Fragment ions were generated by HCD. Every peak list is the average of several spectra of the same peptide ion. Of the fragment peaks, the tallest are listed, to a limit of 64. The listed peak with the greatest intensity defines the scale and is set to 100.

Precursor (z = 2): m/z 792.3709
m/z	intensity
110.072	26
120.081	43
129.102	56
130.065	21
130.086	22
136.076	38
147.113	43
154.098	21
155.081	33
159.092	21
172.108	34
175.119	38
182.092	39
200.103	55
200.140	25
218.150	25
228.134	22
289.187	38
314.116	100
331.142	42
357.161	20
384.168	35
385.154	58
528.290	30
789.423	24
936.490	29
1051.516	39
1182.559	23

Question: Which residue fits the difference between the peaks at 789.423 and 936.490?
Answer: Here the gap is 147.067, a match for phenylalanine (F) with its residue mass of 147.068.

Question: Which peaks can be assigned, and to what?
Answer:
  147.113 y1
  218.150 y2
  289.187 y3
  789.423 y7
  936.490 y8
  1051.516 y9
  1182.559 y10
  200.103 b2
  331.142 b3
  129.102 y1-H2O
  130.086 y1-NH3
  200.140 y2-H2O
  182.092 b2-H2O
  314.116 b3-NH3
  384.168 b4-H2O
  385.154 b4-NH3
  172.108 a2
  228.134 int QV
  120.081 imm F
  159.092 imm W

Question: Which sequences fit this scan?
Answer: QAMAMDFSWQVAAK 99%

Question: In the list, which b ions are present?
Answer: b2 and b3.

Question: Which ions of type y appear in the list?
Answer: y1, y2, y3, y7, y8, y9 and y10.

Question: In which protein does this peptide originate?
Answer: Glycogen synthase (glgA, P0A6U8), residues 454 to 467.